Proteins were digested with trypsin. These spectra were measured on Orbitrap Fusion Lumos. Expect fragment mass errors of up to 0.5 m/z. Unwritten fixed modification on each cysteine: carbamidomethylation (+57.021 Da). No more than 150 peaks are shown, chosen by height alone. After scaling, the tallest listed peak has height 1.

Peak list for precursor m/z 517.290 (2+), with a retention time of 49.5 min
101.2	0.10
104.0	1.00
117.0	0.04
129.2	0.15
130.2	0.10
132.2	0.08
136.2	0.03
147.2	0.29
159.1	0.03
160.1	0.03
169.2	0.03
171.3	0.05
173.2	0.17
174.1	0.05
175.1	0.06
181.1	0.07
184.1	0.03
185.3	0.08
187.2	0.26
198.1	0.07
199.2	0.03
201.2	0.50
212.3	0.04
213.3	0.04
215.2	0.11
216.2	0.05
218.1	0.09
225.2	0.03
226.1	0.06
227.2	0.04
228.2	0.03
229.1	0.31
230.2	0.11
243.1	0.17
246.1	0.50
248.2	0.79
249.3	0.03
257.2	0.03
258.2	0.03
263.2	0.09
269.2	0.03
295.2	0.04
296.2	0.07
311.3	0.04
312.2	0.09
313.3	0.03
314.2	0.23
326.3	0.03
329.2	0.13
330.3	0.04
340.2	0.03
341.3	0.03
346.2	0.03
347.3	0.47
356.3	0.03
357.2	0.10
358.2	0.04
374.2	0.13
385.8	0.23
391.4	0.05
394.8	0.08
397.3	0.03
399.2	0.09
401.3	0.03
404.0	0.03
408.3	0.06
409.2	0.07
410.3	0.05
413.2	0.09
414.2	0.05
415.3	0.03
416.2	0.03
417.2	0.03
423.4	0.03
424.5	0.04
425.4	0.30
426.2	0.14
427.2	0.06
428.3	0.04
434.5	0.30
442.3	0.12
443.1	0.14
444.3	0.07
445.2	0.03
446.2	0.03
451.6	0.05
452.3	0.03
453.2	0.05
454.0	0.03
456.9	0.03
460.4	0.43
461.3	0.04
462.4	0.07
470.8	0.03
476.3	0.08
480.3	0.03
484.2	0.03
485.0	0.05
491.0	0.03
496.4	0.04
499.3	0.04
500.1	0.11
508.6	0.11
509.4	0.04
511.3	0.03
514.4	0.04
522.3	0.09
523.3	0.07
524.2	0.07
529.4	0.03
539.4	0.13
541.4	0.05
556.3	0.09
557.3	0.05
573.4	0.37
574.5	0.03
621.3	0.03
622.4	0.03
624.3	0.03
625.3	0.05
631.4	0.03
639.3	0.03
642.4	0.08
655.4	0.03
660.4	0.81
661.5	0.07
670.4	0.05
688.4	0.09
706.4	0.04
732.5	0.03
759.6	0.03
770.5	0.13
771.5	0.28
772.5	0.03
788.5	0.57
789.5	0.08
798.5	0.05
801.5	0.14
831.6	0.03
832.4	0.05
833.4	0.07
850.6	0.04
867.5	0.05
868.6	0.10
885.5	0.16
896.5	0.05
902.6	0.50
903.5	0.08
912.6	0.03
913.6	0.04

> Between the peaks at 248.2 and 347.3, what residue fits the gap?
Peak-to-peak difference 99.1; matches valine (V), residue mass 99.1.

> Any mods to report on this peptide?
No, none to report.

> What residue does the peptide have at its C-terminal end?
Lysine (K)

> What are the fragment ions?
y1-H2O	129.2
y1	147.2
a2	218.1
b2-NH3	229.1
b2	246.1
y2	248.2
y3-H2O	329.2
a3	346.2
y3	347.3
b3-H2O	356.3
b3-NH3	357.2
b3	374.2
y4	460.4
precursor-H2O(2+)	508.6
b5-H2O	556.3
y5	573.4
y5 iso1	574.5
y6-H2O	642.4
y6	660.4
y6 iso1	661.5
y7-H2O	770.5
y7-NH3	771.5
y7-NH3 iso1	772.5
y7	788.5
y7 iso1	789.5
y8-NH3	885.5
y8	902.6
y8 iso1	903.5

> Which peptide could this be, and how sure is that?
MNQSLLVTK (prob. 99%)

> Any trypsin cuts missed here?
Zero missed sites.